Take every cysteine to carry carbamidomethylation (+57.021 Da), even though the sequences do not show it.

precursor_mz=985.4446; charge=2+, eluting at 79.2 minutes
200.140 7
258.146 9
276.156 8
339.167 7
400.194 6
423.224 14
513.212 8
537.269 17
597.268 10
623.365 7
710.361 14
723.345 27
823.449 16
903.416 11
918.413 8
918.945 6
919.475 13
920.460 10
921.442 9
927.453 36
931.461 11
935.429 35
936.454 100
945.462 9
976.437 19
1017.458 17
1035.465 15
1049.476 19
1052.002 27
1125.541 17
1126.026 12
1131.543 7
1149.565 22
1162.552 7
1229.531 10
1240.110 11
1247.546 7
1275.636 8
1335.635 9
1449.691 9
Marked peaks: 276.156 y2, 423.224 y3, 537.269 y4, 723.345 y5, 935.429 y7, 1049.476 y8, 1162.552 y9, 1275.636 y10, 400.194 b3, 1035.465 b8, 1247.546 b10, 258.146 y2-H2O, 918.413 y7-NH3, 597.268 b5-H3PO4, 710.361 b6-H3PO4, 823.449 b7-H3PO4, 903.416 b7-H2O, 1017.458 b8-H2O, 1149.565 b10-H3PO4, 1229.531 b10-H2O, 1335.635 b11-H3PO4, 1449.691 b12-H3PO4, 936.454 precursor-H3PO4++, 976.437 precursor-H2O++, 513.212 NPDW internal
Ranking:
  ENRQS(+79.97)IINPDWNFEK	confident, 99%
Modified residues: phosphorylation on S5 | Calculated mass: 1968.8731 Da | Explained intensity: 69% | Bond coverage: 9 of 14 | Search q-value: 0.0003 | Protein: Vesicle-fusing ATPase (NSF, P46459) | Position in protein: 203-217 | Species: Homo sapiens | Order taken from the database: E1-R3, Q4-S5, P9-D10, E14-K15

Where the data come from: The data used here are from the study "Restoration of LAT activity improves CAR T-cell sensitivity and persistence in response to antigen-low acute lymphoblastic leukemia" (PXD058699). The sample was obtained from Homo sapiens. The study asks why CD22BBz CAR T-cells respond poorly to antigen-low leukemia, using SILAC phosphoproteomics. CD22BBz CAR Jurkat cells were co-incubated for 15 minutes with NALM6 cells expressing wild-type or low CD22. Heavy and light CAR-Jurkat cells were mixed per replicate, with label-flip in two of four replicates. Conditions of this sample: strain: Jurkat (CD22BBz CAR clone) co-incubated with NALM6; material: cells; time: 15 min co-incubation; extract: phosphopeptides (TiO2 and Fe-NTA enrichment); fraction: high pH fraction 6. enzyme=trypsin. MS2 spectra: HCD, acquired on Q Exactive HF-X.